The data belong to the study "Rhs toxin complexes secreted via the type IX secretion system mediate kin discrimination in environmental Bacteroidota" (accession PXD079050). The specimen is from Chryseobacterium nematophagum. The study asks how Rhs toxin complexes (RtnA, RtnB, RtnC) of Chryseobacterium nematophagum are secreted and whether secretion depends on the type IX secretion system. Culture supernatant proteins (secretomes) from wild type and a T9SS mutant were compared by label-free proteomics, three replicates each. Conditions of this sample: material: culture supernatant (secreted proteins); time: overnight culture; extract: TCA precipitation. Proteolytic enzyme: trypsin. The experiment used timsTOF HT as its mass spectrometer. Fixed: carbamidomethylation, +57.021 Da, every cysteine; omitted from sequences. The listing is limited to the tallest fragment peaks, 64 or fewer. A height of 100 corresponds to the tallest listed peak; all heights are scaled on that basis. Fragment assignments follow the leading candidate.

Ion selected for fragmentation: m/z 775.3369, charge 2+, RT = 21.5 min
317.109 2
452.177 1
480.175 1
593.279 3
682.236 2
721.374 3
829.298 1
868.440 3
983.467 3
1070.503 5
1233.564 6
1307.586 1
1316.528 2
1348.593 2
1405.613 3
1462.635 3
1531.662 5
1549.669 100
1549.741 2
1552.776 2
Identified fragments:
m/z 317.109: b4
m/z 452.177: a5
m/z 480.175: b5
m/z 593.279: y5
m/z 682.236: b7
m/z 721.374: y6
m/z 829.298: b8
m/z 868.440: y7
m/z 983.467: y8
m/z 1070.503: y9
m/z 1233.564: y10
m/z 1316.528: b12
m/z 1348.593: y11
m/z 1405.613: y12
m/z 1462.635: y13
m/z 1549.669: p
Candidate sequences:
1. SGGDYSDFKTEESK [99%]
Modifications: none | Chemical formula: C65H96N16O28 | Backbone bonds with an ion: 10 of 13 | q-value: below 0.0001 | Neutral mass: 1548.659 Da | Order not fixed by the main ion series: T10-E12, S13-K14